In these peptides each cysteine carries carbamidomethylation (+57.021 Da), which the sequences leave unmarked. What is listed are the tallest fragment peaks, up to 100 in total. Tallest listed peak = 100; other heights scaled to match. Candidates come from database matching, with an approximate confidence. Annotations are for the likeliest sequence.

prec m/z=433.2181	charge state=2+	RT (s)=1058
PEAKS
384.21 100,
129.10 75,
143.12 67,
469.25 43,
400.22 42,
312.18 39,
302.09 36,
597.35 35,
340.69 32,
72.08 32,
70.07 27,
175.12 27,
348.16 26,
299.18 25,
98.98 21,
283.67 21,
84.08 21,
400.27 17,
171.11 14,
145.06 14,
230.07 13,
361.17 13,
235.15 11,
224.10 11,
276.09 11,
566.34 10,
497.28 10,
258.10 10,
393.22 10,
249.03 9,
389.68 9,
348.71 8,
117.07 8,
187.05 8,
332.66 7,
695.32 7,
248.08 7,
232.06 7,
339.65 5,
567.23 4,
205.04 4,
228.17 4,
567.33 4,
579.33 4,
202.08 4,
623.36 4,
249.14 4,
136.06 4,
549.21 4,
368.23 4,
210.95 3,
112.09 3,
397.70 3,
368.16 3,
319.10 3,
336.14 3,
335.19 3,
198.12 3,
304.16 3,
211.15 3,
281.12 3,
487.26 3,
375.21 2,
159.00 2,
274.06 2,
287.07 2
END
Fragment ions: [(175.12, "y(1) +R"), (400.22, "y(3) +PQ"), (567.23, "y(4) +S[Phospho]"), (695.32, "y(5) +K"), (348.16, "y(5)^2"), (397.70, "y(6)^2 +V"), (171.11, "b(2) +AV"), (469.25, "y(4)-98"), (549.21, "y(4)-18"), (597.35, "y(5)-98"), (299.18, "y(5)-98^2"), (339.65, "y(5)-17^2"), (348.71, "y(6)-98^2"), (368.23, "b(4)-98"), (143.12, "a(2)"), (70.07, "Imm-P"), (72.08, "Imm-V"), (84.08, "Imm-K-17"), (112.09, "Imm-R-17")]
Likeliest peptide: AVKS[Phospho]PQR
Match confidence: firm, 98%
Monoisotopic mass: 864.4219 Da
Precursor error: -0.3 ppm
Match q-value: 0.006
Measured neutral mass: 864.422 Da

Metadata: Species in the dataset: Macaca mulatta and Rattus norvegicus. Sample details: material: dorsolateral prefrontal cortex; time: 7 years of age; age group: young; extract: heat-stable fraction, TiO2 phosphopeptide enrichment. The peptides come from proteins digested with trypsin. Measurements were performed with Q Exactive as the instrument.